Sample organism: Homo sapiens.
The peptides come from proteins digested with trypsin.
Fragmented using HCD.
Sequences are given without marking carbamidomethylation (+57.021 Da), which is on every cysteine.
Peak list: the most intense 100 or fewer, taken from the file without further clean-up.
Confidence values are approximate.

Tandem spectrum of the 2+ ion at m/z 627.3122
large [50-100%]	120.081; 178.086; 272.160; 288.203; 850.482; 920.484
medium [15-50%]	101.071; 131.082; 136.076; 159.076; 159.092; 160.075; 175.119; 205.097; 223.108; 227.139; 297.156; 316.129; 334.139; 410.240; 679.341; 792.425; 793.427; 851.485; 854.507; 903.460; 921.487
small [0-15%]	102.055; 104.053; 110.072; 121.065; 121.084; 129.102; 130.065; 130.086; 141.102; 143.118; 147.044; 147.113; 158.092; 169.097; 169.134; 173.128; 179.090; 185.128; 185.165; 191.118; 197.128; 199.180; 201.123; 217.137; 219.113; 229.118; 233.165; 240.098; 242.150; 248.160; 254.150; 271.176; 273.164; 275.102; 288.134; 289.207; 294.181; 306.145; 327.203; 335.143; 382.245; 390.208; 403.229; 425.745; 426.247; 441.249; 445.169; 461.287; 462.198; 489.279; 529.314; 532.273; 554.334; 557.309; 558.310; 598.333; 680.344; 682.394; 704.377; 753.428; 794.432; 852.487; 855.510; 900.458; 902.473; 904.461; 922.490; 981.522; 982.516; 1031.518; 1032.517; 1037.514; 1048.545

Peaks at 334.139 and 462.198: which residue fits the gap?
Gap 128.059: glutamine (Q), residue mass 128.059.

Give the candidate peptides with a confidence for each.
[+42.0106]-YQQLFEDIR (99%)

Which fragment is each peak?
101.071 is imm. Q, 102.055 is imm. E, 120.081 is imm. F, 121.084 is imm. F M+1, 136.076 is imm. Y, 158.092 is y1-NH3, 175.119 is y1, 178.086 is a1, 179.090 is a1 M+1, 201.123 is int(DI-CO), 229.118 is int(DI), 242.150 is int(QL), 271.176 is y2-NH3, 288.203 is y2, 289.207 is y2 M+1, 306.145 is a2, 316.129 is b2-H2O, 334.139 is b2, 335.143 is b2 M+1, 403.229 is y3, 445.169 is b3-NH3, 462.198 is b3, 532.273 is y4, 679.341 is y5, 680.344 is y5 M+1, 792.425 is y6, 793.427 is y6 M+1, 794.432 is y6 M+2, 902.473 is y7-H2O, 903.460 is y7-NH3, 904.461 is y7-NH3 M+1, 920.484 is y7, 921.487 is y7 M+1, 922.490 is y7 M+2, 1031.518 is y8-NH3, 1032.517 is y8-NH3 M+1, 1048.545 is y8

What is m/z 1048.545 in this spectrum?
Ion: y8. m/z: 1048.545. Corresponds to the last 8 residues (QQLFEDIR), charge 1+.

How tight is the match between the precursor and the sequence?
Against the calculated m/z of 627.3117, the error is +0.8 ppm.

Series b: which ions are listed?
b2 and b3.